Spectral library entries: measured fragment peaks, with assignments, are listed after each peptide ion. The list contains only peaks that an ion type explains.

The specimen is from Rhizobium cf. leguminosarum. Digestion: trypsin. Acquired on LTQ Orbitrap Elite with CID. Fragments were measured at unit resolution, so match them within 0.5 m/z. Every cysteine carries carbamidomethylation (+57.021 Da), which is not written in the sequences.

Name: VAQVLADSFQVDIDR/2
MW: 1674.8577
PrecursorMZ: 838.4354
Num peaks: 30
298.83 12 b3
397.99 14 b4
494.09 9 b5-NH3
511.15 19 b5
518.02 37 y4
565.17 11 b6-NH3
582.15 19 b6
617.05 24 y5
697.19 20 b7
744.19 10 y13-H2O 2+
745.18 34 y6
753.12 21 y13 2+
784.19 10 b8
829.09 11 p-H2O 2+
892.20 42 y7
913.23 12 b9-H2O
931.29 24 b9
979.36 41 y8
1031.37 10 a10
1059.44 22 b10
1076.29 12 y9-H2O
1094.30 77 y9
1147.36 15 y10-H2O
1158.40 41 b11
1165.37 100 y10
1260.46 11 y11-H2O
1273.54 10 b12
1278.48 42 y11
1377.47 13 y12
1386.49 26 b13
Estimated confidence: 99%

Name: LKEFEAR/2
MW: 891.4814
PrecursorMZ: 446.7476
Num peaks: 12
242.00 20 b2
246.01 18 y2
371.10 8 b3
375.04 3 y3
390.15 27 y6 2+
437.67 19 p-H2O 2+
522.18 22 y4
523.17 5 y4 M+1
633.21 7 y5-H2O
647.22 10 b5
651.21 100 y5
652.21 32 y5 M+1
Estimated confidence: 99%

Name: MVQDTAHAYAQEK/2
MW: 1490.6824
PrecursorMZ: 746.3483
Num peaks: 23
358.93 15 b3
475.09 41 y4
631.18 83 y11 2+
638.19 47 y5
680.84 41 y12 2+
709.21 57 y6
737.13 39 p-H2O 2+
783.19 26 b7
846.33 100 y7
847.21 33 y7 M+1
854.30 18 b8
917.28 32 y8
1017.38 47 b9
1018.39 57 y9
1019.40 22 y9 M+1
1088.46 30 b10
1089.44 16 b10 M+1
1133.46 44 y10
1216.44 21 b11
1261.48 33 y11
1262.45 18 y11 M+1
1345.53 19 b12
1346.49 17 b12 M+1
Estimated confidence: 99%

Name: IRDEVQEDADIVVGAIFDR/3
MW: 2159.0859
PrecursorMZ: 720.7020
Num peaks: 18
436.99 23 y3
550.18 18 y4
586.27 23 b10 2+
621.12 23 y5
642.81 45 b11 2+
678.16 100 y6
679.13 43 y6 M+1
692.20 57 b12 2+
741.70 33 b13 2+
770.59 22 b14 2+
777.22 45 y7
778.21 24 y7 M+1
806.20 42 b15 2+
862.70 51 b16 2+
876.29 27 y8
877.29 12 y8 M+1
935.79 15 b17 2+
993.79 18 b18 2+
Estimated confidence: 99%

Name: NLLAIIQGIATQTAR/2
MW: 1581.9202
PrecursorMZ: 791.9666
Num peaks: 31
346.99 21 y3
412.16 23 b4
475.04 19 y4
525.18 36 b5
576.18 68 y5
621.28 16 b6-NH3
629.18 26 y6-H2O
638.28 33 b6
647.23 72 y6
678.33 19 y13 2+
749.36 17 b7-NH3
760.35 24 y7
766.35 42 b7
782.86 40 p-H2O 2+
799.29 15 y8-H2O
817.35 100 y8
818.20 17 y8 M+1
823.35 13 b8
919.37 13 b9-NH3
927.36 13 y9-H2O
936.47 61 b9
945.30 41 y9
990.40 16 b10-NH3
1007.53 67 b10
1008.38 10 b10 M+1
1058.54 49 y10
1108.56 31 b11
1171.60 17 y11
1236.51 14 b12
1242.66 17 y12
1337.71 16 b13
Estimated confidence: 99%